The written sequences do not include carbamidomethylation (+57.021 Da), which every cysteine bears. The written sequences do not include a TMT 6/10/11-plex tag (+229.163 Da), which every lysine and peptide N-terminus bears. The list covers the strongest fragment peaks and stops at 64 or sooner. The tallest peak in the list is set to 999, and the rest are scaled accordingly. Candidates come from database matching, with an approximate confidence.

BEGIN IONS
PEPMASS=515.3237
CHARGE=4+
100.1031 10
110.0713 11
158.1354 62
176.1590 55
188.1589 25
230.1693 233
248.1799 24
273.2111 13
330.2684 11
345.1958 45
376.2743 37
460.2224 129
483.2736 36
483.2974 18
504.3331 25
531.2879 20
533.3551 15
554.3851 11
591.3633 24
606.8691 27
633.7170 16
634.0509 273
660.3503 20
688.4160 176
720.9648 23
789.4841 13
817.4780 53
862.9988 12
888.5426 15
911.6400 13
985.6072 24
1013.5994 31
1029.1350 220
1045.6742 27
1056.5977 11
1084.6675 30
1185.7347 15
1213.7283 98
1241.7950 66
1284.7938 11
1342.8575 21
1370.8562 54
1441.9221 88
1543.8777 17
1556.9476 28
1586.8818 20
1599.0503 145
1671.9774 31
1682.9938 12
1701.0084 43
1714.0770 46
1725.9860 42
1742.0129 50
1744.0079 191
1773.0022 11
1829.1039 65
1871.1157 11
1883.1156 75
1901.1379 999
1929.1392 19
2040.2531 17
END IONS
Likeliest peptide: DDKPVKPSQK (confident)
Chemical formula: C81[13C]16H164N18[15N]4O25
Calculated monoisotopic mass: 2057.2656 Da
Intensity explained: 30%
Backbone bonds with an ion: 8 of 9
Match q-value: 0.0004
Source protein: Ig-like domain-containing protein (NEMVEDRAFT_v1g80596, A7RGM0)
Organism: Nematostella vectensis
Order taken from the database: P4-V5
Annotation:
- y1, 376.27
- y2, 504.33
- y3, 591.36
- y4, 688.42
- y5, 1045.67
- y7, 1241.80
- y8, 1599.05
- y9, 1714.08
- b1, 345.20
- b2, 460.22
- b3, 817.48
- b5, 1013.60
- b6, 1370.86
- b9, 1682.99
- a3, 789.48
- a5, 985.61
- a6, 1342.86
- int KPV, 554.39
- int KPVK, 911.64
- intact tag, 230.17

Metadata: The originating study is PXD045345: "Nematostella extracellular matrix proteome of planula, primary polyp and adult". Sampled organism(s): Nematostella vectensis. Sample conditions: material: decellularized mesoglea (extracellular matrix). The protease used was trypsin. Data acquired on Q Exactive.